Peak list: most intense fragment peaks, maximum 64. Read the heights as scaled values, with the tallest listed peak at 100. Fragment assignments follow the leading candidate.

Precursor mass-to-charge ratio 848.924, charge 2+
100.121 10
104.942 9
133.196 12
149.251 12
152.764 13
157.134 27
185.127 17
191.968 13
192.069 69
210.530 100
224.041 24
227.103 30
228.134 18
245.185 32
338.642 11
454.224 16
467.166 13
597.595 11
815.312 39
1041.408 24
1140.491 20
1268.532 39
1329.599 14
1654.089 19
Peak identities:
| m/z | ion |
|---|---|
| 245.19 | y2 |
| 815.31 | b8 |
| 1041.41 | b10 |
| 1268.53 | b12 |
| 454.22 | int PEVQ |
Shortlist: {"THESDTGSPEVQIAIL": 0.90}
Mods: none | Elemental formula: C72H117N19O28 | Calculated monoisotopic mass: 1695.8315 Da | Share of listed intensity explained: 26% | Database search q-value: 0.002 | Protein: Small ribosomal subunit protein uS15 (rpsO, P21473) | Protein positions: 17-32 | Organism: Bacillus subtilis | Observed mass: 1695.833 Da | Peptide ends: one end was not made by the enzyme | Order not shown by the fragments: T1-S8, P9-E10, V11-Q12, I13-A14

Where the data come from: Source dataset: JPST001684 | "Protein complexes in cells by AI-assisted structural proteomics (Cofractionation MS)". Source species: Bacillus subtilis subsp. subtilis str. 168. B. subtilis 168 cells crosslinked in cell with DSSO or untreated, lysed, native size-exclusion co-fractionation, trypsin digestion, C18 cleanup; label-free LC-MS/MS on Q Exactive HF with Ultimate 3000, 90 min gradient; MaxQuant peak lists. The sample: strain: 168. Enzyme: trypsin.